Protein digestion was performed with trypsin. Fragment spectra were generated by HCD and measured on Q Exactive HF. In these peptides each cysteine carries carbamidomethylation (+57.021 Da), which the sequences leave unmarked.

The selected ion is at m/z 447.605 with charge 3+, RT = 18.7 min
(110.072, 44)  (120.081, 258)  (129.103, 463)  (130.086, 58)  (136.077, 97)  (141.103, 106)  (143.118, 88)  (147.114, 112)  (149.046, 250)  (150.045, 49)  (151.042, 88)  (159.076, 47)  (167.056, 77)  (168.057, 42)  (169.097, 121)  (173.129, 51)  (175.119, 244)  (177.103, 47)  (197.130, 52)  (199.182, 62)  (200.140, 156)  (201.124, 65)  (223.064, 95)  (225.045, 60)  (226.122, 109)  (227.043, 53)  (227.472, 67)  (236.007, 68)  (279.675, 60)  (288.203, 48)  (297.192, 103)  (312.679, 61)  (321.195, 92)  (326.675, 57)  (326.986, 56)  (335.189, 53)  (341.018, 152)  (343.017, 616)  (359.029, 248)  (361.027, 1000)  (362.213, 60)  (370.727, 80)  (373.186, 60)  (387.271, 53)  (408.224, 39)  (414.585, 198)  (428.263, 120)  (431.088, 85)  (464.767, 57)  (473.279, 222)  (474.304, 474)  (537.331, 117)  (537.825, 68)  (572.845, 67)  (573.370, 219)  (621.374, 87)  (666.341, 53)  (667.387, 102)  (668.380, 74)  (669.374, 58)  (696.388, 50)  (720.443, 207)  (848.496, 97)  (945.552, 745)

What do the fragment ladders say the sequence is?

Neutral mass 1339.793 Da (precursor m/z 447.605, 3+).

y series, reading in from the C-terminus, initial value water plus a proton (19.018):
y1 175.119: +156.101 = R
y2 288.203: +113.084 = L/I
y3 387.271: +99.068 = V
y4 474.304: +87.033 = S
y5 573.370: +99.066 = V
y6 720.443: +147.073 = F
y7 848.496: +128.053 = Q
y8 945.552: +97.056 = P
The whole peptide (MH+) lies 395.25 above the last y ion, matching an open gap

From a start of one proton (1.007), the b ions read from the N-terminal end:
b2 197.130: +196.123 = possibly P + V
b? 621.374: +424.244 = an open gap

Joining the ladders at b 197.130 and y 945.552: 199.13 = possibly A + K

Reading, N- to C-terminus: [196.123][199.13]PQFVSVLR (unresolved stretches are given as masses). Each L may be isoleucine.

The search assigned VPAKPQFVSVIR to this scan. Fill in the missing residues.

196.123 = VP (calculated 196.121)
199.13 = AK (calculated 199.132)
Whole peptide: calculated 1339.798 Da, measured 1339.793.

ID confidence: 0.99
Interpreted peaks: 120.081 -> imm. F, 175.119 -> y1, 197.130 -> b2, 288.203 -> y2, 297.192 -> internal PAK, 373.186 -> internal PQF, 387.271 -> y3, 414.585 -> y11+++, 464.767 -> y8-NH3++, 473.279 -> y8++, 474.304 -> y4, 537.331 -> y9++, 572.845 -> y10++, 573.370 -> y5, 621.374 -> b6, 669.374 -> internal PAKPQF, 720.443 -> y6, 848.496 -> y7, 945.552 -> y8